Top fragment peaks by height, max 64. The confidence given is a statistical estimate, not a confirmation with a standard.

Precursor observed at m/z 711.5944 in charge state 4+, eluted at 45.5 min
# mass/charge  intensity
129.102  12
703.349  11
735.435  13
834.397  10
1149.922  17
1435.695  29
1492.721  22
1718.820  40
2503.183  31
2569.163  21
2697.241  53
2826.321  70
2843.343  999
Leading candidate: RGEPRAPWVEQEGPEYWDRETQK
Estimated probability: 0.90
Alternatives: none
Elemental formula: C125H183N37O40; Precursor mass error: +2.2 ppm; Backbone bonds with an ion: 6 of 22; Source protein: HLA class I histocompatibility antigen, C alpha chain (HLA-C, P10321); Location: 68-90; Measured neutral mass: 2842.348 Da; Residues the ladder does not order: R1-E3, P4-E12, P14-E15, Y16-T21
Ions assigned: 129.102 -> y1-H2O, 834.397 -> y20³⁺, 1435.695 -> b12, 1492.721 -> b13, 1718.820 -> b15, 2569.163 -> b21, 2697.241 -> b22, 2843.343 -> p

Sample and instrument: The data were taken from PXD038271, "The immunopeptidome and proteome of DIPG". The sample material stems from Homo sapiens. Sample conditions: strain: SU-DIPG35; material: cultured cells; health: diffuse intrinsic pontine glioma; medium: tumor stem medium; extract: HLA-A2 peptide pull-down (BB7.2); method: Q Exactive Plus, nanoLC-MS/MS DDA. No protease was added before measurement.